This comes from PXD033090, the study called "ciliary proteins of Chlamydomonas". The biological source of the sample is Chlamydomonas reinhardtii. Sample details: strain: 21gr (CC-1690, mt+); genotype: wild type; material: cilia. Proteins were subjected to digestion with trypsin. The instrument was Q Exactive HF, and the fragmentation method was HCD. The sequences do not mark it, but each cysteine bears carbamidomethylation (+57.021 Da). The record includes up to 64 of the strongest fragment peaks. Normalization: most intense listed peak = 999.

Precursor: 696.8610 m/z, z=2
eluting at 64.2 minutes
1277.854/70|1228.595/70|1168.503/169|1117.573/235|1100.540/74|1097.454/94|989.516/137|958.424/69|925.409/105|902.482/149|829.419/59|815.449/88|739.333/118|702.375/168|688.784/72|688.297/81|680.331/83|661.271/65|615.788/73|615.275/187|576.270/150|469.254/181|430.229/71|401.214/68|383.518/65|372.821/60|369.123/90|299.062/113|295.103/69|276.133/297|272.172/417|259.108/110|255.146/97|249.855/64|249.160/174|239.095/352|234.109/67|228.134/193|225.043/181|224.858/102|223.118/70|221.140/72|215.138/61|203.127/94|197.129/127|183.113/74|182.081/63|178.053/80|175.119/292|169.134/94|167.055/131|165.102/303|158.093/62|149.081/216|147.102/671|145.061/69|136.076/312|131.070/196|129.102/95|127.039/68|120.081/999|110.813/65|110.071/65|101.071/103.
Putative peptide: FQQSSLSLTEPR (confidence 99%)
Modified residues: none
Formula: C60H97N17O21
Intensity explained: 36%
Source protein: Uncharacterized protein (CHLRE_06g289600v5, A0A2K3DQB5)
Residues: 169-180
Taxon: Chlamydomonas reinhardtii
Order not shown by the fragments: F1-Q2, S7-T9
Peak identities: 101.071 = imm. Q; 120.081 = imm. F; 158.093 = y1-NH3; 175.119 = y1; 255.146 = y2-NH3; 259.108 = b2-NH3; 272.172 = y2; 276.133 = b2; 401.214 = y3; 702.375 = y6; 815.449 = y7; 902.482 = y8; 989.516 = y9; 1100.540 = y10-NH3; 1117.573 = y10; 1228.595 = y11-NH3